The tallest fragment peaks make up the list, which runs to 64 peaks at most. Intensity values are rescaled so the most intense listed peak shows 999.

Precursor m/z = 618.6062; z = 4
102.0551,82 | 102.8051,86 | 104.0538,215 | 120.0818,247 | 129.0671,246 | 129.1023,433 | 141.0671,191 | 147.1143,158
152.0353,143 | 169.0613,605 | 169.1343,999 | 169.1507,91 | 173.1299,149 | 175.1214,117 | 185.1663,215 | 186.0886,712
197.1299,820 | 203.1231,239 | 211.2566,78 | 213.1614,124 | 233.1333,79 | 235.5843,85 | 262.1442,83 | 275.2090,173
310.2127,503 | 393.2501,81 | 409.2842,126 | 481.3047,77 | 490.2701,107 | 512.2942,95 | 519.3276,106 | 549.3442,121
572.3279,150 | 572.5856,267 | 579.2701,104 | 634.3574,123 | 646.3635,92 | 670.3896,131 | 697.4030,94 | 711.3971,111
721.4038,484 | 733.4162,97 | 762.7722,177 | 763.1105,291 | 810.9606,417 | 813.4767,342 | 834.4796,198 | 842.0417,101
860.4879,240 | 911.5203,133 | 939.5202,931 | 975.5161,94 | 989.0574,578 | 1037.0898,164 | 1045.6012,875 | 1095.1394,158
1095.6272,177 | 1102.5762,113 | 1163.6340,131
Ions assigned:
mz,ion
102.0551,immonium E
104.0538,immonium M
129.1023,y1-H2O
147.1143,y1
169.0613,b2-NH3
169.1343,internal-PV-CO
185.1663,internal-VL-CO
186.0886,b2
197.1299,internal-PV
213.1614,internal-VL
275.2090,y2
310.2127,internal-PVL
409.2842,internal-PVLV
519.3276,y4
634.3574,y5
646.3635,y11^2
697.4030,y19^3
721.4038,y6
762.7722,y21^3
763.1105,y21^3 isotope
810.9606,y14^2
834.4796,y7
860.4879,y15^2
939.5202,y17^2
989.0574,y18^2
1037.0898,y19-NH3^2
1045.6012,y19^2
1095.1394,y20^2
1163.6340,y10
Candidate sequences: {"GQPVLVGTVSIEKSELLSDMLKK": 0.99}
Theoretical neutral mass: 2470.3717 Da; Explained intensity: 71%; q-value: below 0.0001; Source protein: Protein translocase subunit SecA (secA, A0A4P6HRF0); Precursor neutral mass: 2470.396 Da; Order not shown by the fragments: G1-Q2, G7-T8, S10-E12, S14-L16, M20-L21

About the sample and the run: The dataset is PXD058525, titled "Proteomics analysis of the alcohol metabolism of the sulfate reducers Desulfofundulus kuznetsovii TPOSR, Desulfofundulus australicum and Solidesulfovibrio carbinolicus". Sample details: material: cells; genotype: wild type; treatment: electron donor: methanol; dose: 20 mM; medium: sulfate basal medium with cobalt and vitamin B12; time: mid-exponential phase. Digested with trypsin. The spectra come from Orbitrap Exploris 480, and fragmentation was by HCD.